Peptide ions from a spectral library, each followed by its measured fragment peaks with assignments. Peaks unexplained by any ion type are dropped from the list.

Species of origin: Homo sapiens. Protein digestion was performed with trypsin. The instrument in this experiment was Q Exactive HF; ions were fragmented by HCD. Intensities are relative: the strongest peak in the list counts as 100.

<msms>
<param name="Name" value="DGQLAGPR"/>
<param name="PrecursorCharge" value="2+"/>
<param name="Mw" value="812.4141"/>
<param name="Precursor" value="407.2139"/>
<mzs>145.060 173.055 175.119 242.148 255.144 257.160 283.102 301.113 312.166 329.191 383.203 386.202 400.229 414.197 513.312 641.370</mzs>
<intensities>4 18 5 5 6 3 14 6 4 37 5 5 100 2 23 30</intensities>
<annotation>"a2" "b2" "y1" "internal QL" "y2-17" "y5^2" "b3-18" "b3" "y3-17" "y3" "y4-17" "a4" "y4" "b4" "y5" "y6"</annotation>
</msms>
Posterior probability: 95%